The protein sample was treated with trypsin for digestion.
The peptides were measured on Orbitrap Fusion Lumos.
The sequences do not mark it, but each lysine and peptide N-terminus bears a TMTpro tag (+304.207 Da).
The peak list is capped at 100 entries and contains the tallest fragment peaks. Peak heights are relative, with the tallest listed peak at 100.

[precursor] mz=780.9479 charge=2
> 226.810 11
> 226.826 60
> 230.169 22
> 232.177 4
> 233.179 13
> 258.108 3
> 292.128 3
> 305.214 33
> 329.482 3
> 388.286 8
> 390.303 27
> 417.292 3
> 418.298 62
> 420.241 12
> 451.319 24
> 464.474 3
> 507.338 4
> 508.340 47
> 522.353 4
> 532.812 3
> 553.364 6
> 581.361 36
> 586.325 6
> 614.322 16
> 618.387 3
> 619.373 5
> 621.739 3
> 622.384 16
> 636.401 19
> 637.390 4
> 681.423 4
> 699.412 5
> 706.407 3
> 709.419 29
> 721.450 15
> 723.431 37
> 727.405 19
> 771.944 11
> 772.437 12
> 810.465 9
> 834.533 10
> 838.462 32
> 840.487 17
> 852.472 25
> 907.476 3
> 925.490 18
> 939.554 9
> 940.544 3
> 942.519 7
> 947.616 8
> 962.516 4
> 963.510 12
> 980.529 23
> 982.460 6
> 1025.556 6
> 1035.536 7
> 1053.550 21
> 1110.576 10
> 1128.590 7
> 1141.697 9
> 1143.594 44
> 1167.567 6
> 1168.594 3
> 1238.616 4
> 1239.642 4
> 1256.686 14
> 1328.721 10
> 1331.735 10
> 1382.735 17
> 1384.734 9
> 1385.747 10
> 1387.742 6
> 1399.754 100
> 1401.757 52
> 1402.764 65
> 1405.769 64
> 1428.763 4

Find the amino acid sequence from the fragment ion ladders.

With m/z 780.9479 and charge 2+, the precursor has a neutral mass of 1559.881 Da.

y ions in order from the C-terminus, measured from water plus a proton (19.018):
y1 451.319: +432.301 = K(+304.21)
y2 508.340: +57.021 = G
y3 636.401: +128.061 = Q
y4 723.431: +87.030 = S
y5 852.472: +129.041 = E
y6 980.529: +128.057 = Q
y7 1143.594: +163.065 = Y
Subtracting the last y ion from MH+: 417.29 = L/I with the terminal +304.21

b series from the N-terminal end, starting value H+ (1.007):
b1 418.298: +417.291 = L/I with the terminal +304.21
b2 581.361: +163.063 = Y
b3 709.419: +128.058 = Q
b4 838.462: +129.043 = E
b5 925.490: +87.028 = S
b6 1053.550: +128.060 = Q
b7 1110.576: +57.026 = G
What is left from the last b ion to MH+ less water: 432.30 = K(+304.21)

Peptide: LYQESQGK | calculated mass: 1559.880 Da. These steps cannot tell L from I.

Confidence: confident
Assignments:
ion	m/z
internal QE	258.11
internal YQ	292.13
cleaved tag	305.21
a1	390.30
b1	418.30
y1	451.32
y2	508.34
a2	553.36
b2	581.36
y3-H2O	618.39
y3-NH3	619.37
y3	636.40
a3	681.42
y4-NH3	706.41
b3	709.42
y4	723.43
precursor-H2O 2+	771.94
precursor-NH3 2+	772.44
a4	810.47
b4	838.46
y5	852.47
b5-H2O	907.48
b5	925.49
y6-H2O	962.52
y6-NH3	963.51
y6	980.53
a6	1025.56
b6-H2O	1035.54
b6	1053.55
b7	1110.58
y7	1143.59
Apparently also in the isolation window: DGHLIVNGK/2 at m/z 780.97, with b3 614.32, y3 622.38, y4 721.45, b4 727.41, y5 834.53, b5 840.49, b6 939.55, y6 947.62, y8 1141.70